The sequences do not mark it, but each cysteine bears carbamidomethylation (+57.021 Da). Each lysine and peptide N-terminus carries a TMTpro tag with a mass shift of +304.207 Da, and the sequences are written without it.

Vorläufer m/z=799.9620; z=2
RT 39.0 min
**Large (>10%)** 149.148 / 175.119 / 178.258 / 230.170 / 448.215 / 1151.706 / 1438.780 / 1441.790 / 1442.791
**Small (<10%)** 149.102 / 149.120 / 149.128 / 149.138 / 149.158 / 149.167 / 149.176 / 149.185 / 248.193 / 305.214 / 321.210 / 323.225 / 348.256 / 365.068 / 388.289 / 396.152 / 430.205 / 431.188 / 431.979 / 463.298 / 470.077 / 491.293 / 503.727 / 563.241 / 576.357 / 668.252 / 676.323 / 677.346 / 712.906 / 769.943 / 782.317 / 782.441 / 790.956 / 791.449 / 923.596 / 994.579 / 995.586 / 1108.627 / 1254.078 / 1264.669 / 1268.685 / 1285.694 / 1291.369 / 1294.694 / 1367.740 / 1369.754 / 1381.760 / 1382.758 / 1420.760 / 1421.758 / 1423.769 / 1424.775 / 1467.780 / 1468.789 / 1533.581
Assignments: 175.119 y1 +R; 448.215 y4 +GSE; 563.241 y5 +D; 676.323 y6 +I; 1108.627 y7 +K; 491.293 b1 +W; 923.596 b2 +K; 1151.706 b4 +ID; 576.357 b4 2+; 712.906 b7 2+ +GSE; 430.205 y4-H2O; 431.188 y4-NH3; 463.298 a1; 790.956 precursor-H2O 2+; 791.449 precursor-NH3 2+; 305.214 intact tag
Peptide call: WKIDGSER (prob. 99%)
PTMs: only the fixed ones
Theoretical neutral mass: 1597.9073 Da
Explained intensity: 40%
Bond coverage: 5 of 7
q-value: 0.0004
Order taken from the database: G5-E7

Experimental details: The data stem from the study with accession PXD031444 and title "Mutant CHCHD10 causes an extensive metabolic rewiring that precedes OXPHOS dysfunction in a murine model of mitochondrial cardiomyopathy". The material is from Mus musculus. The sample: material: heart. Protein digestion was performed with trypsin. MS2 spectra: HCD, acquired on Orbitrap Fusion Lumos.